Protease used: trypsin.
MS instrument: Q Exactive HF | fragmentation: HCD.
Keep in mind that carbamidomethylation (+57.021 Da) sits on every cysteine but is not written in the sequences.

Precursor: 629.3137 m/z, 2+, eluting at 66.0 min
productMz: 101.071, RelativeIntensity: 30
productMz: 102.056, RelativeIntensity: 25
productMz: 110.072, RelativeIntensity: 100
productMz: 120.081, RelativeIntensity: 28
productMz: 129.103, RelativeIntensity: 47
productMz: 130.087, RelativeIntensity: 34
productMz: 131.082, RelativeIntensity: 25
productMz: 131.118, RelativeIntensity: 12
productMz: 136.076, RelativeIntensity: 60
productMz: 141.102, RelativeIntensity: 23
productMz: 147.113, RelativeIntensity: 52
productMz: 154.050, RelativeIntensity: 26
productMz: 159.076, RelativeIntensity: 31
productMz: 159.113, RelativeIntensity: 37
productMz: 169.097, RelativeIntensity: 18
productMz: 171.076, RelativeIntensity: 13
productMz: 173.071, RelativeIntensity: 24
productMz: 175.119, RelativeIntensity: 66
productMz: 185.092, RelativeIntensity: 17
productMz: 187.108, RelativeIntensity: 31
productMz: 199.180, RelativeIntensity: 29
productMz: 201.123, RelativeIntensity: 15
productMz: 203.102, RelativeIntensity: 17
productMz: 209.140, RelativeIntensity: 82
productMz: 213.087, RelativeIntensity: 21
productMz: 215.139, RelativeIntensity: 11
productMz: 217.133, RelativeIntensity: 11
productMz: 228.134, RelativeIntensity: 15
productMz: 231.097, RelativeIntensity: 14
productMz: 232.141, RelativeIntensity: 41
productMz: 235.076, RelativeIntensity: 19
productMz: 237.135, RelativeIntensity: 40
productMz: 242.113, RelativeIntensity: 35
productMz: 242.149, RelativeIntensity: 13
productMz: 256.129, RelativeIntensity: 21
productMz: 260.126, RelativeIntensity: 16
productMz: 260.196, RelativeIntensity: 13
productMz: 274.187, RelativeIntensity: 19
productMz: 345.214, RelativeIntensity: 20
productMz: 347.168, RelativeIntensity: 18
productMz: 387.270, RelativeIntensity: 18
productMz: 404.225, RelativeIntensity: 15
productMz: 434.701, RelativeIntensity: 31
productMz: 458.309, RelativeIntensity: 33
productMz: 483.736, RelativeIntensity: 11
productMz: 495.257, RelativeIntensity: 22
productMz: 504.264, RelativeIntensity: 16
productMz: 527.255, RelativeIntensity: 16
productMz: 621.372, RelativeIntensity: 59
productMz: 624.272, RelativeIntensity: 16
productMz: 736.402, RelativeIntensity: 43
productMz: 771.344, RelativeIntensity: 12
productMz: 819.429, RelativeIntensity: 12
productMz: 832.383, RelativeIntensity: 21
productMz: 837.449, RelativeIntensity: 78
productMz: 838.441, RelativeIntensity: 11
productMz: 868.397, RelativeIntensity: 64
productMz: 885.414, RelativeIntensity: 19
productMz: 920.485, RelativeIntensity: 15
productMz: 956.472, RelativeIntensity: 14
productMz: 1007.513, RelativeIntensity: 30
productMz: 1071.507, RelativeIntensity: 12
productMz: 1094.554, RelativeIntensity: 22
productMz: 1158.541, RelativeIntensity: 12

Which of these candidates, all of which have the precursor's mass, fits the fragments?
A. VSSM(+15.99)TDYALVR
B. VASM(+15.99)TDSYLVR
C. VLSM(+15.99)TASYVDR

Answer: A
In terms of matched b and y ions, the counts are 10 for A, 4 for B and 2 for C.

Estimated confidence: 99%
Matched peaks:
y1 175.119
y2 274.187
y3 387.270
y4 458.309
y5 621.372
y6 736.402
y7 837.449
y9 1071.507
y10 1158.541
b2 187.108
y7-H2O 819.429
y8-CH4SO 920.485
y8-H2O++ 483.736
y9-CH4SO 1007.513
y9-H2O++ 527.255
y10-CH4SO 1094.554
b2-H2O 169.097
b3-H2O 256.129
a2 159.113
Y immonium 136.076